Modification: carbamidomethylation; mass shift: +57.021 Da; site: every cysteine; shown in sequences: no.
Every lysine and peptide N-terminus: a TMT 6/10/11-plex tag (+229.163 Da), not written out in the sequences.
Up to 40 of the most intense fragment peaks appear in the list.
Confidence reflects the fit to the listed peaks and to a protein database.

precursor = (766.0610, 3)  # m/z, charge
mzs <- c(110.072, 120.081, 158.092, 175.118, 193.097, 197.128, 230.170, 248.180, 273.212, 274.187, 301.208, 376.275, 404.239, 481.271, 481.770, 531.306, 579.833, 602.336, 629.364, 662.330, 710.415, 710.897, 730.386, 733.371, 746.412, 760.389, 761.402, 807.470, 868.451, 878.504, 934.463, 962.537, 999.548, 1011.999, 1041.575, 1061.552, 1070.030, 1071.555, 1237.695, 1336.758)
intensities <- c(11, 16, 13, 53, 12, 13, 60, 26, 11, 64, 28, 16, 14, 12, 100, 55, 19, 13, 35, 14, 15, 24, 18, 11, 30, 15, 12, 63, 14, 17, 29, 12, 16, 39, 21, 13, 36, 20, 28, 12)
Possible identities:
1. SEGVQLSFERPFETGEVR (prob. 90%)
Modifications: only the fixed ones
Molecular formula: C98[13C]4H159N26[15N]O33
Calculated monoisotopic mass: 2295.1698 Da
Precursor error: -3.8 ppm
Share of listed intensity explained: 34%
Bond coverage: 6 of 17
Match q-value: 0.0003
Precursor neutral mass: 2295.161 Da
Stretches of unproven order: S1-V4, L6-R10, P11-E13, T14-E16
Labelled peaks: 120.081 [F immonium] | 158.092 [y1-NH3] | 175.118 [y1] | 230.170 [tag ion] | 274.187 [y2] | 602.336 [b4] | 730.386 [b5] | 760.389 [precursor-NH3³⁺] | 868.451 [b13²⁺] | 934.463 [y8] | 1011.999 [b16²⁺] | 1061.552 [b17²⁺]

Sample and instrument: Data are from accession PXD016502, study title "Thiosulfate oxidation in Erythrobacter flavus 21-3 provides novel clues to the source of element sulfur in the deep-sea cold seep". Derived from Qipengyuania flava. Cells lysed in 8 M urea with sonication, reduced, alkylated and digested with trypsin; TMT labelled; high-pH reversed-phase fractionation into 18 fractions; nanoLC-MS/MS on a Q Exactive Plus with an EASY-nLC 1000. Conditions of this sample: strain: 21-3; genome: CP032228; material: cells; genotype: wild type; medium: 2216E marine broth in artificial seawater. The protease here was trypsin. Setup: Q Exactive Plus, HCD.